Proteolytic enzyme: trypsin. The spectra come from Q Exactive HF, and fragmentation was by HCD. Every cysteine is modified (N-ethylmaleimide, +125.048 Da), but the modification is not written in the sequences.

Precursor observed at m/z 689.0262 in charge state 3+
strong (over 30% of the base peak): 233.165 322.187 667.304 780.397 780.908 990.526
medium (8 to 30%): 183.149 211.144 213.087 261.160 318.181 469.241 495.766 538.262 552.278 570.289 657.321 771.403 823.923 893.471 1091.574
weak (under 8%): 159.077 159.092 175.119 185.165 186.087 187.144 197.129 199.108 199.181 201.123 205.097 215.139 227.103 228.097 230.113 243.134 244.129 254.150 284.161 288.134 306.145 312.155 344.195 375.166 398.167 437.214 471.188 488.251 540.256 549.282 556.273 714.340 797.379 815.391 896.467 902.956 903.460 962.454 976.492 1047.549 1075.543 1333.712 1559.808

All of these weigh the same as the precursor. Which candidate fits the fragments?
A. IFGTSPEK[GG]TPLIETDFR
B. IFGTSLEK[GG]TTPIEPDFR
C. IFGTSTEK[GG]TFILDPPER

A, namely IFGTSPEK[GG]TPLIETDFR.

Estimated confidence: almost certain, 99%
Matched peaks: 159.08 -> internal GT | 175.12 -> y1 | 183.15 -> internal PL-CO | 199.11 -> internal TP | 205.10 -> internal FG | 211.14 -> internal PL | 215.14 -> internal IE-CO | 227.10 -> internal PE | 233.17 -> a2 | 243.13 -> internal IE | 261.16 -> b2 | 288.13 -> internal FGT-H2O | 306.15 -> internal FGT | 318.18 -> b3 | 322.19 -> y2 | 344.20 -> internal K[GG]T | 437.21 -> y3 | 469.24 -> internal PEK[GG] | 488.25 -> b5-H2O | 495.77 -> y8++ | 538.26 -> y4 | 556.27 -> internal SPEK[GG] | 570.29 -> internal PEK[GG]T | 667.30 -> y5 | 714.34 -> b7-H2O | 771.40 -> y12-H2O++ | 823.92 -> y13++ | 893.47 -> y7 | 902.96 -> y15++ | 903.46 -> y15++ iso1 | 976.49 -> y16++ | 990.53 -> y8 | 1047.55 -> a9 | 1075.54 -> b9 | 1091.57 -> y9 | 1333.71 -> y10 | 1559.81 -> y12